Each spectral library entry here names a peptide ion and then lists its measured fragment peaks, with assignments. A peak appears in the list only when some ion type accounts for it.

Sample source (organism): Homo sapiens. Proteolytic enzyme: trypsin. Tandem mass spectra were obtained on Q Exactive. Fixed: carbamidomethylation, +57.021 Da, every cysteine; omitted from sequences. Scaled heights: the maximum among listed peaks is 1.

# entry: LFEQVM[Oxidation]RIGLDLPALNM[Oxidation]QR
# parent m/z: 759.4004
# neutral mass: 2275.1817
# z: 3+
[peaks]
175.119/0.53 = y1
233.165/0.76 = a2
261.160/0.38 = b2
286.139/0.14 = int. GLD
342.203/0.08 = int. LDL
390.202/0.09 = b3
405.178/0.03 = int. FEQ
423.219/0.49 = y7^2
500.256/0.04 = y4-CH4SO
518.261/0.04 = b4
545.788/0.04 = b9^2
564.255/0.13 = y4
613.345/0.14 = y5-CH4SO
659.843/0.12 = b11^2
677.340/0.19 = y5
684.379/0.13 = y6-CH4SO
748.380/0.20 = y6
781.433/0.90 = y7-CH4SO
845.430/1.00 = y7
894.513/0.13 = y8-CH4SO
958.514/0.17 = y8
976.521/0.27 = y17-CH4SO^2
1008.522/0.09 = y17^2
1009.538/0.15 = y9-CH4SO
1033.549/0.09 = b8
1073.549/0.10 = y9
1090.570/0.10 = b9
1254.686/0.26 = b11-CH4SO
1318.684/0.27 = b11
1431.767/0.08 = b12
1432.770/0.08 = b12 13C
$$$$
Posterior probability: 0.99